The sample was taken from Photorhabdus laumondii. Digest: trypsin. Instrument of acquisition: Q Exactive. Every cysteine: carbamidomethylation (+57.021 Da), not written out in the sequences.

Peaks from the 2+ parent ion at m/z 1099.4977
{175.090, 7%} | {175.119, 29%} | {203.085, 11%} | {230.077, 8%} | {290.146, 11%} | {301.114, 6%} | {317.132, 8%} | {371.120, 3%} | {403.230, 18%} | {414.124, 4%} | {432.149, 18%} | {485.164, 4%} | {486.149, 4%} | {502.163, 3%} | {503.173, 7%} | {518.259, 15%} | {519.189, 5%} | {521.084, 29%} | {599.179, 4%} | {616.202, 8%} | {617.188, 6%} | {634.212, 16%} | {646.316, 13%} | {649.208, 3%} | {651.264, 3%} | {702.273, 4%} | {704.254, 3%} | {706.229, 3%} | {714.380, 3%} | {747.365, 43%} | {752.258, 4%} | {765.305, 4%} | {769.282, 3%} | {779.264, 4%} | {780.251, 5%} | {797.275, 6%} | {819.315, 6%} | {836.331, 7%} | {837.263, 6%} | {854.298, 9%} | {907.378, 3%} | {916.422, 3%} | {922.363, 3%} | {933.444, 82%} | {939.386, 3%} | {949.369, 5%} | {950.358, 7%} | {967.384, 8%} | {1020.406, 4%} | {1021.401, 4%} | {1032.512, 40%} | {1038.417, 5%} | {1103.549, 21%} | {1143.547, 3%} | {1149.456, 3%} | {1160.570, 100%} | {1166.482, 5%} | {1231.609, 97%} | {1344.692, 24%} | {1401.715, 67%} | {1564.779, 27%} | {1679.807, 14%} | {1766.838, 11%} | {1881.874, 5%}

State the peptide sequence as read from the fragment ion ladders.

The neutral mass is 2196.981 Da for the 2+ precursor at m/z 1099.4977.

y ions, from the C-terminus, starting at water plus a proton (19.018):
y1 175.119: +156.101 = R
y2 290.146: +115.027 = D
y3 403.230: +113.084 = L/I
y4 518.259: +115.029 = D
y5 646.316: +128.057 = Q
y6 747.365: +101.049 = T
y7 933.444: +186.079 = W
y8 1032.512: +99.068 = V
y9 1103.549: +71.037 = A
y10 1160.570: +57.021 = G
y11 1231.609: +71.039 = A
y12 1344.692: +113.083 = L/I
y13 1401.715: +57.023 = G
y14 1564.779: +163.064 = Y
y15 1679.807: +115.028 = D
y16 1766.838: +87.031 = S
y17 1881.874: +115.036 = D
Remainder from the last y ion to MH+: 316.11 = maybe C(+57.02) + R; order not shown

Reading the b ions from the N-terminus, with a proton (1.007) as the start:
b2 203.085: +202.078 = maybe A + M, or D + S, or T + T; order not shown
b? 519.189: +316.104 = unidentified residues
b? 634.212: +115.023 = D
b? 797.275: +163.063 = Y
b? 854.298: +57.023 = G
b? 967.384: +113.086 = L/I
b? 1038.417: +71.033 = A
b? 1166.482: +128.065 = maybe Q, or A + G; order not shown

Given the precursor mass, the b ion at 203.085 and the y ion at 1881.874 break bonds that are 114.04 apart: N

Partial sequence: <gap 202.078>NDSDYGLAGAVWTQDLDR. I and L are not distinguished.

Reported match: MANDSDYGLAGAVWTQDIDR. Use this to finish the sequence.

MA accounts for the 202.078 gap (calc. 202.078).
Its calculated mass is 2196.975 Da, and the precursor gives 2196.981.

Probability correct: 0.99
Interpreted peaks:
175.09  a2
175.12  y1
203.09  b2
230.08  ND internal
290.15  y2
301.11  AND internal
403.23  y3
502.16  b5-NH3
518.26  y4
519.19  b5
616.20  b6-H2O
617.19  b6-NH3
634.21  b6
646.32  y5
747.37  y6
769.28  a7
779.26  b7-H2O
780.25  b7-NH3
797.28  b7
854.30  b8
916.42  y7-NH3
933.44  y7
939.39  a9
949.37  b9-H2O
950.36  b9-NH3
967.38  b9
1020.41  b10-H2O
1021.40  b10-NH3
1032.51  y8
1038.42  b10
1103.55  y9
1143.55  y10-NH3
1149.46  b12-NH3
1160.57  y10
1166.48  b12
1231.61  y11
1344.69  y12
1401.72  y13
1564.78  y14
1679.81  y15
1766.84  y16
1881.87  y17